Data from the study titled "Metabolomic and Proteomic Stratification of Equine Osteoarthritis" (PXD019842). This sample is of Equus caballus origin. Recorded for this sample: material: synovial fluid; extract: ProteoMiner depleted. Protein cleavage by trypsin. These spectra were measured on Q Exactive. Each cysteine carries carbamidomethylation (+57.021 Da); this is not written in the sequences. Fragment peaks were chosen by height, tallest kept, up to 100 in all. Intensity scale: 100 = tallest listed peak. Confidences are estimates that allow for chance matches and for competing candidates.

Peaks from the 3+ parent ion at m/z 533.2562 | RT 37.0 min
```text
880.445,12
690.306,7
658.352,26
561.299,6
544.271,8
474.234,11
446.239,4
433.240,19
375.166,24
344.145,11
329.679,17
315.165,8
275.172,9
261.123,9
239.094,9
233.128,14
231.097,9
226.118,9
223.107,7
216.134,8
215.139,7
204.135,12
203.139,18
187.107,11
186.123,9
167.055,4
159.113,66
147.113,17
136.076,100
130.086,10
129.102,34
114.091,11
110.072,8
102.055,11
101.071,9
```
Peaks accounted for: 136.076 -> immonium Y | 129.102 -> y1-18 | 658.352 -> y6 | 375.166 -> b3 | 433.240 -> y4 | 147.113 -> y1 | 329.679 -> y6^2+ | 233.128 -> a2 | 204.135 -> y2 | 102.055 -> immonium E | 187.107 -> y2-17 | 474.234 -> b4 | 130.086 -> y1-17 | 261.123 -> b2 | 226.118 -> internal PQ | 101.071 -> immonium Q | 186.123 -> y2-18 | 315.165 -> y3-17 | 544.271 -> y5-17 | 690.306 -> b6 | 561.299 -> y5 | 446.239 -> a4
Match: PYNVESYSPQTQGK
Estimated confidence: near certain
Mods: none | Molecular formula: C70H104N18O25 | Calculated mass: 1596.7420 Da | Precursor mass error: +3.0 ppm | Bond coverage: 9 of 13 | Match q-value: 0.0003 | Neutral mass: 1596.747 Da | Residues whose order the peaks leave open: P1-Y2, E5-S6, Y7-S8, T11-Q12